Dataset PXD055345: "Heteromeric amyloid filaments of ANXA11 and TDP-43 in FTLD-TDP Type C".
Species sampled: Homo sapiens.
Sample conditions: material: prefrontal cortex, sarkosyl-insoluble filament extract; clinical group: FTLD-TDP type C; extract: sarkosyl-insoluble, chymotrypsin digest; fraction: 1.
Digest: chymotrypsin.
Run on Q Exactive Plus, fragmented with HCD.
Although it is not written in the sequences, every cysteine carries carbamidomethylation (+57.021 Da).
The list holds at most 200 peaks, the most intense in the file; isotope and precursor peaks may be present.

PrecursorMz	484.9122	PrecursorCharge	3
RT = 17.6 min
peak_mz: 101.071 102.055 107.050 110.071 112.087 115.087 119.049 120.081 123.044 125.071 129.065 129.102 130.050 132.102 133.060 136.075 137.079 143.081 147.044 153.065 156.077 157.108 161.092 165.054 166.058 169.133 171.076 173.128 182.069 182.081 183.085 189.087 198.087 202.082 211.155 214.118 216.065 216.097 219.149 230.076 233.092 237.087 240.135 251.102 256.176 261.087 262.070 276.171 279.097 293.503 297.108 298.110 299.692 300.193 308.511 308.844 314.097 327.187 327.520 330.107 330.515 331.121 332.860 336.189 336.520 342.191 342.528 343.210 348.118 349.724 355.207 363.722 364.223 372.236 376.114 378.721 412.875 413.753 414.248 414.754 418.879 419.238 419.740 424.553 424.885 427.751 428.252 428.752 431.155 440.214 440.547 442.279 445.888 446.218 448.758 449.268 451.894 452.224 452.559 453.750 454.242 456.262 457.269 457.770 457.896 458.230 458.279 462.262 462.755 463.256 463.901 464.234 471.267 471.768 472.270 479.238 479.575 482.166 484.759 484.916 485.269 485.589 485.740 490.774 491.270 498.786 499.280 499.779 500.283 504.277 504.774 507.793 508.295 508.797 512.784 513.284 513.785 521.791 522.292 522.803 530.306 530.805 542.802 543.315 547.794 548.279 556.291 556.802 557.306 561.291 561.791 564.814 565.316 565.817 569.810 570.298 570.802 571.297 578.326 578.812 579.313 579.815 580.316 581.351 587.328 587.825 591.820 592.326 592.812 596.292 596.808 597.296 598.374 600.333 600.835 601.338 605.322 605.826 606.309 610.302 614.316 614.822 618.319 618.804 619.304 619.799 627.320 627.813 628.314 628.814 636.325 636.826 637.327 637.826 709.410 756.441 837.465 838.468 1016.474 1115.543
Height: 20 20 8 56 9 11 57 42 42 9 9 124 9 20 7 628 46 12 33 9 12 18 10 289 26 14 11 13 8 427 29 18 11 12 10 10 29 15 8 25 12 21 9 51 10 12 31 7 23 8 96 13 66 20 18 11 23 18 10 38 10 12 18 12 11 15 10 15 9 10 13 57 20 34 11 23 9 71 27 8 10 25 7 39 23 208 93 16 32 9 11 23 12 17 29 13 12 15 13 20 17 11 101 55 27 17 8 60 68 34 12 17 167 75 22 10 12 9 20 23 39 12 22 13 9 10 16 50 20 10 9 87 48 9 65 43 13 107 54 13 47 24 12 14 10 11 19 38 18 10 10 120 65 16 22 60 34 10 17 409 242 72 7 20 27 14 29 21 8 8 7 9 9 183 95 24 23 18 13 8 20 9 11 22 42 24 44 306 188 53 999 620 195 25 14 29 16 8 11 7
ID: RVSVRQQSTNDY (0.99)
Calculated mass: 1451.7117 Da | Matched intensity: 64% | Backbone bonds with an ion: 10 of 11 | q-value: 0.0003 | Source protein: CKLF-like MARVEL transmembrane domain-containing protein 4 (CMTM4, Q8IZR5) | Location: 176-187 | Protein's organism: Homo sapiens | Neutral mass: 1451.715 Da | Residues the ladder does not order: R1-V2
Peaks accounted for: 101.07 -> imm Q, 112.09 -> imm R-NH3, 120.08 -> b2-NH3^2, 136.08 -> imm Y, 137.08 -> imm Y isotope, 161.09 -> internal ST-CO, 171.08 -> internal ST-H2O, 182.08 -> y1, 183.09 -> y1 isotope, 189.09 -> internal ST, 198.09 -> internal QS-H2O, 202.08 -> internal ND-CO, 216.10 -> internal QS, 230.08 -> internal ND, 256.18 -> b2, 279.10 -> y2-H2O, 297.11 -> y2, 298.11 -> y2 isotope, 299.69 -> b5^2, 300.19 -> b5^2 isotope, 343.21 -> b3, 355.21 -> b6-NH3^2, 363.72 -> b6^2, 364.22 -> b6^2 isotope, 419.24 -> b7-NH3^2, 419.74 -> b7-NH3^2 isotope, 427.75 -> b7^2, 428.25 -> b7^2 isotope, 428.75 -> b7^2 2nd isotope, 442.28 -> b4, 462.26 -> b8-H2O^2, 462.76 -> b8-NH3^2, 463.26 -> b8-NH3^2 isotope, 471.27 -> b8^2, 471.77 -> b8^2 isotope, 472.27 -> b8^2 2nd isotope, 479.24 -> parent-NH3^3, 479.58 -> parent-NH3^3 isotope, 512.78 -> b9-H2O^2, 513.28 -> b9-H2O^2 isotope, 513.79 -> b9-H2O^2 2nd isotope, 521.79 -> b9^2, 522.29 -> b9^2 isotope, 569.81 -> b10-H2O^2, 570.30 -> b10-NH3^2, 570.80 -> b10-NH3^2 isotope, 578.81 -> b10^2, 579.31 -> b10^2 isotope, 579.82 -> b10^2 2nd isotope, 580.32 -> b10^2 3rd isotope, 581.35 -> b5-NH3, 598.37 -> b5, 627.32 -> b11-H2O^2, 627.81 -> b11-NH3^2, 628.31 -> b11-NH3^2 isotope, 628.81 -> b11-NH3^2 2nd isotope, 636.33 -> b11^2, 636.83 -> b11^2 isotope, 637.33 -> b11^2 2nd isotope, 637.83 -> b11^2 3rd isotope, 709.41 -> b6-NH3, 837.47 -> b7-NH3, 838.47 -> b7-NH3 isotope